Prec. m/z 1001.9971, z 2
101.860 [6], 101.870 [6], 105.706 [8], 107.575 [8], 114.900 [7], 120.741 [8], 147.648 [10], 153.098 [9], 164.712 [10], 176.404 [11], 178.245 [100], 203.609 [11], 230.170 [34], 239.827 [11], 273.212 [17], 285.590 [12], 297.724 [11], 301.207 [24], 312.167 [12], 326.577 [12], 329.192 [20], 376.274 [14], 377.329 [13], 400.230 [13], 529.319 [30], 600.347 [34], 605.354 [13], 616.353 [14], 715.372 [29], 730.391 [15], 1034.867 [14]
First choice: [TMT6plex]-ALDSNSLENDDLSAPGR
Est. probability: 99%
PTMs: a TMT 6/10/11-plex tag on the N-terminus | Monoisotopic mass: 2001.9806 Da | Explained intensity: 45% | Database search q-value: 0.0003 | Taxon: Homo sapiens | Neutral mass: 2001.980 Da
Fragment matches:
329.192,y3
400.230,y4
600.347,y6
715.372,y7
301.207,b1
529.319,b3
616.353,b4
730.391,b5
312.167,y3-NH3
273.212,a1
230.170,tag ion

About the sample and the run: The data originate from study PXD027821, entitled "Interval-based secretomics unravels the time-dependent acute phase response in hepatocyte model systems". Organism(s): Homo sapiens. Conditions of this sample: material: secretome (cell culture supernatant). The digesting enzyme was trypsin. Instrument of acquisition: Q Exactive.